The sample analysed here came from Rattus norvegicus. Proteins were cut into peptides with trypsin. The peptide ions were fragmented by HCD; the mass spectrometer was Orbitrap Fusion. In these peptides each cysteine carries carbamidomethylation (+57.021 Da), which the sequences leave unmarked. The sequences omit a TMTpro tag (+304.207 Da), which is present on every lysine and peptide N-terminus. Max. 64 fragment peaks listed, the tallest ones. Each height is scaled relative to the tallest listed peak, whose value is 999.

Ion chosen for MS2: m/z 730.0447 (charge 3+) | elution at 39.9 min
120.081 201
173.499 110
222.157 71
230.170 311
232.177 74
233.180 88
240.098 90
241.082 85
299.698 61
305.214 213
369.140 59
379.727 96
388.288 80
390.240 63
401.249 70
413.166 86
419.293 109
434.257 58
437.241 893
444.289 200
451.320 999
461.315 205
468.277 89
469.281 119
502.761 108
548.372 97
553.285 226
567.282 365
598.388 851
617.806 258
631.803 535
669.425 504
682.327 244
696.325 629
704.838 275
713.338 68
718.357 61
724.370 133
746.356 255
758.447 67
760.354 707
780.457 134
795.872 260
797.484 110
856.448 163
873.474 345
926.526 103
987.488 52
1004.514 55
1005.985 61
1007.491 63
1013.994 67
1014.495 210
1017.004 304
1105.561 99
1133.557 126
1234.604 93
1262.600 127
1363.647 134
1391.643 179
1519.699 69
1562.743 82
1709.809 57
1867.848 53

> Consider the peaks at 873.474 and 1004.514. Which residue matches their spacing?
Observed 131.040, residue mass 131.040, matched to methionine (M).

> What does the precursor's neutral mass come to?
Multiplying (m/z − 1.00728) by 3 gives a neutral mass of 2187.112 Da.

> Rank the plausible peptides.
RPAEDMEEEQAFK
Confidence in the match: 99%

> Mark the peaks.
y1	451.320
b5²⁺	437.241
y2	598.388
b10²⁺	760.354
b9²⁺	696.325
b8²⁺	631.803
y3	669.425
b7²⁺	567.282
b5	873.474
b11²⁺	795.872
intact tag	305.214
b1	461.315
imm F	120.081
b9	1391.643
b5-NH3	856.448
a9	1363.647
y4-NH3	780.457
precursor-NH3³⁺	724.370
b8	1262.600
b7	1133.557
y4	797.484
b6²⁺	502.761
y5	926.526
a7	1105.561
b4²⁺	379.727
a8	1234.604
int PAED	413.166
b10	1519.699
b4	758.447
y2²⁺	299.698
y12-H2O	1709.809
b6	1004.514
b6-NH3	987.488